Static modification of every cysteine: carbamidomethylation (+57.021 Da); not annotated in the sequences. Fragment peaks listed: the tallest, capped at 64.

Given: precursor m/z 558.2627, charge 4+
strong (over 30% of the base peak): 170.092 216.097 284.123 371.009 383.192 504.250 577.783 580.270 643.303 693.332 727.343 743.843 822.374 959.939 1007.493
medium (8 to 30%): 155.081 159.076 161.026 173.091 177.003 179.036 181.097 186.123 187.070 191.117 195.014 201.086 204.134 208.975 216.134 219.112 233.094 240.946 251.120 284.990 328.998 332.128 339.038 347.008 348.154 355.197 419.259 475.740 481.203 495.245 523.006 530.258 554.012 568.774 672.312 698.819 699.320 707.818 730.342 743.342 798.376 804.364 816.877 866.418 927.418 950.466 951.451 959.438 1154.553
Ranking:
1. GGTPGEVFAEMFGKEGGCSKGK 99%
PTMs: only the fixed ones
Precursor error: +1.0 ppm
Bonds covered: 14 of 21
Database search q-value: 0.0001
Measured neutral mass: 2229.022 Da
Identified fragments: internal-PG = 155.08, internal-GT = 159.08, internal-AE-CO = 173.09, y2-H2O = 186.12, internal-GE = 187.07, internal-FA-CO = 191.12, internal-AE = 201.09, y2 = 204.13, b3 = 216.10, internal-SK = 216.13, internal-FA = 219.11, internal-PGE = 284.12, internal-AEM = 332.13, internal-FAE = 348.15, internal-PGEV = 383.19, y4 = 419.26, y9(2+) = 475.74, b6-H2O = 481.20, y10-H2O(2+) = 495.25, y10(2+) = 504.25, internal-PGEVF = 530.26, precursor-NH3(4+) = 554.01, y11-H2O(2+) = 568.77, y11(2+) = 577.78, b7-H2O = 580.27, y12(2+) = 643.30, y19(3+) = 672.31, y7 = 693.33, y13-H2O(2+) = 698.82, y13-NH3(2+) = 699.32, y13(2+) = 707.82, b8-H2O = 727.34, y14(2+) = 743.34, y14(2+) 13C = 743.84, b9-H2O = 798.38, y8-H2O = 804.36, y15(2+) = 816.88, y8 = 822.37, y16(2+) = 866.42, b10-H2O = 927.42, y9 = 950.47, y18(2+) = 959.44, y10 = 1007.49, y11 = 1154.55

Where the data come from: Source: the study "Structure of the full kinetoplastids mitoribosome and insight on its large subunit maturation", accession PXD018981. Species listed for the study: Leishmania tarentolae and Trypanosoma cruzi cruzi. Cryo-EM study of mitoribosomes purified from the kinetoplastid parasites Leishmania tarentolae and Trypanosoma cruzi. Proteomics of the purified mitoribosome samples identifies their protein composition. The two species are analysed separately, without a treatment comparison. Digestion: trypsin. The mass spectrometer was Q Exactive.